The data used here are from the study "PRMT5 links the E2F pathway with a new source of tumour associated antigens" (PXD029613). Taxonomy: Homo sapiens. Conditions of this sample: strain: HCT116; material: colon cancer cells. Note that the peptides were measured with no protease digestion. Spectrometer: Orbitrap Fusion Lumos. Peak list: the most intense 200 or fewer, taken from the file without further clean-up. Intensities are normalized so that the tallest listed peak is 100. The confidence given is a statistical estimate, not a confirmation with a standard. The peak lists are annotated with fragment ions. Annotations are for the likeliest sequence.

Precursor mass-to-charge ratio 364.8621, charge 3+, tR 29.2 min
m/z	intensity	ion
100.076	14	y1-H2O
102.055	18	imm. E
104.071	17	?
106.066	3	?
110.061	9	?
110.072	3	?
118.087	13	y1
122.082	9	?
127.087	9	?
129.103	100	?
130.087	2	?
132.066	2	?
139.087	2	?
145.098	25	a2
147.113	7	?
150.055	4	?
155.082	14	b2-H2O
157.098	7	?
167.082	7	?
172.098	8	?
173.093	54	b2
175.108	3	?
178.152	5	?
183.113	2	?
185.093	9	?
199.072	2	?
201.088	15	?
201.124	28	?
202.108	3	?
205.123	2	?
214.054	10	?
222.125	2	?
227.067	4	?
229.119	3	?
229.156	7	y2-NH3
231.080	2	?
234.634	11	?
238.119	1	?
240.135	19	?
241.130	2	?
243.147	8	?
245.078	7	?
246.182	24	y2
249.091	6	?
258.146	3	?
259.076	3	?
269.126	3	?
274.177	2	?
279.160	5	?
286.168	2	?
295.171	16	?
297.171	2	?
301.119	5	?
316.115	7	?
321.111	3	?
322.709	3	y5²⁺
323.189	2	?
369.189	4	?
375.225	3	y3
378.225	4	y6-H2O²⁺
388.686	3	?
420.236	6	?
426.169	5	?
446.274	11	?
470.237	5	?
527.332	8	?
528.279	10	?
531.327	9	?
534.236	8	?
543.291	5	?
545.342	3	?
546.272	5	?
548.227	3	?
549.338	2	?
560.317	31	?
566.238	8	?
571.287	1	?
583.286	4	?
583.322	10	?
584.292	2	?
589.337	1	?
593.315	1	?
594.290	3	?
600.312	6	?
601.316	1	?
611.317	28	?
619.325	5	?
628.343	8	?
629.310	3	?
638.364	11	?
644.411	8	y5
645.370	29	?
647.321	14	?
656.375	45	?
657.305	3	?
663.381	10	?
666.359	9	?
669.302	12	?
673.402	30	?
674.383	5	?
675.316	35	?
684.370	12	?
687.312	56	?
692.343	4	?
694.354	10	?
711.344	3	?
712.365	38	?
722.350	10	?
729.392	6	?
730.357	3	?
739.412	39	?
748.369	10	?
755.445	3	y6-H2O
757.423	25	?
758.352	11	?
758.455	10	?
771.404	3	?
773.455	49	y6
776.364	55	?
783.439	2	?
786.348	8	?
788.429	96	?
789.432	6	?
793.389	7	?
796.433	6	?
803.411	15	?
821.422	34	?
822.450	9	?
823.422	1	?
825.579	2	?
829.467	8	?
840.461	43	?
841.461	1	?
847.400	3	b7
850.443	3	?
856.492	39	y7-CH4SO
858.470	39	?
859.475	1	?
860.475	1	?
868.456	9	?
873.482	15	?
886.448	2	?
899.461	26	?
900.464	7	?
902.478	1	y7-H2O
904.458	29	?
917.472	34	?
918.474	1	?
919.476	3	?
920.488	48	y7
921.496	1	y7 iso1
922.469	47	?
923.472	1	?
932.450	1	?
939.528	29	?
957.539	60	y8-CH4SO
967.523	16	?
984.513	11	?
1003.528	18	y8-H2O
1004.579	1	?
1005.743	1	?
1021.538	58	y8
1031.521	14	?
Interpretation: ATM(ox)ERLEKV (99%)
Modifications: oxidation on M3 | Molecular formula: C45H81N13O16S | Theoretical neutral mass: 1091.5645 Da | Error: -0.0 ppm | Bonds covered: 7 of 8 | Protein: Alpha-catulin (CTNNAL1, Q9UBT7) | Protein's organism: Homo sapiens | Stretches of unproven order: R5-L6